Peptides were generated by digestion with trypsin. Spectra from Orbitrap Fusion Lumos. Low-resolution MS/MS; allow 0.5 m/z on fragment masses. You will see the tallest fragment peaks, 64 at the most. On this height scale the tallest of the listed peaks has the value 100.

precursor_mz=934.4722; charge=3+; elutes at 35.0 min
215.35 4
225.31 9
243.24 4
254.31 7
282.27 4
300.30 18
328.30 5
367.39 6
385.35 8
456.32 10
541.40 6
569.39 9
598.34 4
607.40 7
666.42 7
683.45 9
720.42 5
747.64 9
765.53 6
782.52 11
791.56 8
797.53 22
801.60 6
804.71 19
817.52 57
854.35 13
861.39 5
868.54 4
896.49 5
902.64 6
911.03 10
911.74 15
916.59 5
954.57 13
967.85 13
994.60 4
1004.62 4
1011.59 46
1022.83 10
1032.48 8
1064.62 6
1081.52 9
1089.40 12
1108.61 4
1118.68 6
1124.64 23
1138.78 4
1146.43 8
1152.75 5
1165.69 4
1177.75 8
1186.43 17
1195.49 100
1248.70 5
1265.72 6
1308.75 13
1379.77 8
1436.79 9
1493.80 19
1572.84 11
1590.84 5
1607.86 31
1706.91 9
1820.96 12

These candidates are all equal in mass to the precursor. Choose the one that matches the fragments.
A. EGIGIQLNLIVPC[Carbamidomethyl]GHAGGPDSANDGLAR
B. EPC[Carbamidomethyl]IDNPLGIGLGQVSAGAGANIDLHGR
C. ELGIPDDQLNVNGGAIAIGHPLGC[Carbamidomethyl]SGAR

Option C.

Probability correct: 99%
Peak annotations: a2 215.35; b2 243.24; b3-H2O 282.27; b3 300.30; a4 385.35; b13++ 683.45; y7 720.42; y16++ or b15++ 747.64; y24+++ 797.53; y17++ 804.71; y8 817.52; y18++ 854.35; b8 868.54; y19++ 911.03; y9 954.57; y20++ 967.85; y10-NH3 994.60; y10 1011.59; y21-H2O++ 1022.83; y22++ or b22-H2O++ 1089.40; y11 1124.64; y23++ 1146.43; y12-H2O or b11-NH3 1177.75; y24++ or y12 1195.49; y13 or b12 1308.75; y14 1379.77; y15 1436.79; y16 or b15 1493.80; y17-NH3 1590.84; y17 1607.86; y18 1706.91; y19 1820.96